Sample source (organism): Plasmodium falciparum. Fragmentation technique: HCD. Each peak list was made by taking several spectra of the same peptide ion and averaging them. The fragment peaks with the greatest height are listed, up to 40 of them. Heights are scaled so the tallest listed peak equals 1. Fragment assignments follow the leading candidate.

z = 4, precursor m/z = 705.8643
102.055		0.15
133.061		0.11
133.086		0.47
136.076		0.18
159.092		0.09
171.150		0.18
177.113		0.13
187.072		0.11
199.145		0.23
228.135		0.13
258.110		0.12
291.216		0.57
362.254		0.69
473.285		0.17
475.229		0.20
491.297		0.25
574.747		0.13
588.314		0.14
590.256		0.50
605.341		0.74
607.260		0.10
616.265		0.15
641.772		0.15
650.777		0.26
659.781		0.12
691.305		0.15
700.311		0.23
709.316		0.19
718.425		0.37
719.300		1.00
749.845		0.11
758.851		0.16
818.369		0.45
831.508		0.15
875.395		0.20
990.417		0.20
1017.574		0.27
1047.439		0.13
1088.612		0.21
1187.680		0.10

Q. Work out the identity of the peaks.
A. {"291.216": "y(1) +K(itraq4)", "362.254": "y(2) +A", "491.297": "y(3) +E", "605.341": "y(4) +N", "718.425": "y(5) +L", "831.508": "y(6) +L", "1017.574": "y(8) +GE", "1088.612": "y(9) +A", "1187.680": "y(10) +V", "475.229": "b(3) +(itraq4)-SQD", "590.256": "b(4) +D", "719.300": "b(5) +E", "818.369": "b(6) +V", "875.395": "b(7) +G", "990.417": "b(8) +D", "1047.439": "b(9) +G", "473.285": "y(3)-18", "588.314": "y(4)-17", "691.305": "a(5)", "171.150": "internal-VV-28", "187.072": "internal-GE", "199.145": "internal-VV", "228.135": "internal-LN", "258.110": "internal-AGE", "102.055": "imm E"}

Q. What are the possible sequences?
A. (itraq4)-SQDDEVGDGTTSVVVVAGELLNEAK(itraq4)
Probability correct: 99%

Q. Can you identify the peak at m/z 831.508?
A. The identity of the m/z 831.508 peak is y(6): the last 6 residues (LLNEAK), charge 1+.

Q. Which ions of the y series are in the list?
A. y1, y2, y3, y4, y5, y6, y8, y9 and y10.

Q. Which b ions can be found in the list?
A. b3, b4, b5, b6, b7, b8 and b9.